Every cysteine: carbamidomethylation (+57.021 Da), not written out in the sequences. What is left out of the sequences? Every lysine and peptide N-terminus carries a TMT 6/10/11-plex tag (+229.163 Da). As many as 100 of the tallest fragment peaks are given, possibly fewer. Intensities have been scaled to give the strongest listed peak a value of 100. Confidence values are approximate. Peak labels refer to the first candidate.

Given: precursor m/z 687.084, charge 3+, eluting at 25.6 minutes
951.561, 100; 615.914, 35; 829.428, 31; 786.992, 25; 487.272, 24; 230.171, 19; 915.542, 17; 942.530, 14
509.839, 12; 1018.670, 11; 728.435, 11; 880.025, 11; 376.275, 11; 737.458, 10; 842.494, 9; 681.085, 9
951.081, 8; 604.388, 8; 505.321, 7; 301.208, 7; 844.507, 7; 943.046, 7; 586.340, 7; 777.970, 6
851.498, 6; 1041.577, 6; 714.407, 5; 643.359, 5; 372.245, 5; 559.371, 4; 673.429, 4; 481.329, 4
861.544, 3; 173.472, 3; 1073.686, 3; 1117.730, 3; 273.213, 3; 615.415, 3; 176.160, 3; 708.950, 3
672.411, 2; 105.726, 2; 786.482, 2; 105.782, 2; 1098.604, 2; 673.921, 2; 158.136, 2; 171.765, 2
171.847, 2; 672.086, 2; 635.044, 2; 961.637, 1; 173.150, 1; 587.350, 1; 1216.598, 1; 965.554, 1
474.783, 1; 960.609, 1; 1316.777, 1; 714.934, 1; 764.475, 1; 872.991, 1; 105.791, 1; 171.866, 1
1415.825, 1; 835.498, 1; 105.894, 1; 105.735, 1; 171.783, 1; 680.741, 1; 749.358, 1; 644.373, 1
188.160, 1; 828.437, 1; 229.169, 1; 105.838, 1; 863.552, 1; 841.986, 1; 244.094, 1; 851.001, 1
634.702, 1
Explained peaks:
- 376.275: y1
- 505.321: y2
- 604.388: y3
- 961.637: y4
- 481.329: y4++
- 1018.670: y5
- 509.839: y5++
- 1117.730: y6
- 559.371: y6++
- 615.914: y7++
- 673.429: y8++
- 708.950: y9++
- 737.458: y10++
- 786.992: y11++
- 844.507: y12++
- 880.025: y13++
- 301.208: b1
- 372.245: b2
- 487.272: b3
- 586.340: b4
- 643.359: b5
- 714.407: b6
- 829.428: b7
- 1041.577: b9
- 1098.604: b10
- 728.435: b11++
- 777.970: b12++
- 842.494: b13++
- 835.498: y12-H2O++
- 273.213: a1
- 681.085: precursor-H2O+++
- 244.094: int(GAD)
- 230.171: intact tag
Ranked matches: {"AADVGADLVGKVEK": 0.99}
Calculated monoisotopic mass: 2058.2293 Da
Share of listed intensity explained: 59%

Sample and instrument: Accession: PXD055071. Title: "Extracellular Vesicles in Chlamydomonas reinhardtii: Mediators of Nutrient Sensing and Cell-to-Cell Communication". The biological material was derived from Chlamydomonas reinhardtii. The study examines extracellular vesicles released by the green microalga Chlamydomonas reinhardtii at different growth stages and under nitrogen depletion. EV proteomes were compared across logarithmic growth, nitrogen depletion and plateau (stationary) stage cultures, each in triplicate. The sample: material: extracellular vesicles from culture medium. Peptides were generated by digestion with trypsin. Instrument: Orbitrap Fusion (fragmentation by HCD).